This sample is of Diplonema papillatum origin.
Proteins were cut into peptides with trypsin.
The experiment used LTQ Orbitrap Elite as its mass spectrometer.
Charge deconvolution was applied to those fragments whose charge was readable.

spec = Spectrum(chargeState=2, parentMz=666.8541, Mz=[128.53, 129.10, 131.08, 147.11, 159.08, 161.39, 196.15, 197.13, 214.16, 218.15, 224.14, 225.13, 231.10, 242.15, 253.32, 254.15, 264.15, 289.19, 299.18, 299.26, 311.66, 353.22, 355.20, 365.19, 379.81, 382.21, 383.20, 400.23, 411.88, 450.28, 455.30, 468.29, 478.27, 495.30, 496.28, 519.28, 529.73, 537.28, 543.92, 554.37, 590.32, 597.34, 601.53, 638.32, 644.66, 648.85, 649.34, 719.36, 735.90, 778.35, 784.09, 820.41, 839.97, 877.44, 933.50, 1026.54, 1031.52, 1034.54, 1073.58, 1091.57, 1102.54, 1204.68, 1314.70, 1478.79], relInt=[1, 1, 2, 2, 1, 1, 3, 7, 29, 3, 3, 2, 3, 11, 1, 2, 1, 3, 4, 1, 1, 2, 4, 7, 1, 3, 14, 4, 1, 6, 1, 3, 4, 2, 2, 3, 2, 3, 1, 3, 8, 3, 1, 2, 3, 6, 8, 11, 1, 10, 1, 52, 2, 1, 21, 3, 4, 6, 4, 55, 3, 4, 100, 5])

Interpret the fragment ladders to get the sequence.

The precursor ion (m/z 666.8541, charge 2+) has a neutral mass of 1331.694 Da.

Reading the y ions from the C-terminus, with water plus a proton (19.018) as the start:
y1 147.11: +128.09 = K
y2 218.15: +71.04 = A
y3 289.19: +71.04 = A
y5 519.28: +230.09 = a gap that could be E + T, or M + V
y6 590.32: +71.04 = A
y7 719.36: +129.04 = E
y8 820.41: +101.05 = T
y9 933.50: +113.09 = L/I
y10 1034.54: +101.04 = T
y11 1091.57: +57.03 = G
Taking the last y ion from MH+ leaves 241.13 = a gap that could be L/I + Q

b series, N-terminal residue first, counted from a proton (1.007):
b2 242.15: +241.14 = a gap that could be L/I + Q
b3 299.18: +57.03 = G
b4 400.23: +101.05 = T

These singly charged ions give only part of the sequence: <241.14>GTLTEA<230.09>AAK. Read L as L or I.

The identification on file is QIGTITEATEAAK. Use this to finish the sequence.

Gap 241.14 -> QI (241.143)
Gap 230.09 -> TE (230.090)
Its calculated mass is 1331.693 Da, and the precursor gives 1331.694.

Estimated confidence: 99%
Explained peaks: y1-H2O 129.10, GT-CO internal 131.08, y1 147.11, GT internal 159.08, a2 214.16, y2 218.15, b2-H2O 224.14, b2-NH3 225.13, TE internal 231.10, b2 242.15, y3 289.19, b3 299.18, b4-H2O 382.21, b4-NH3 383.20, b4 400.23, b5-H2O 495.30, b5-NH3 496.28, y5 519.28, y11-H2O++ 537.28, y6 590.32, b6-NH3 597.34, y7 719.36, y8 820.41, y9 933.50, y10 1034.54, y11 1091.57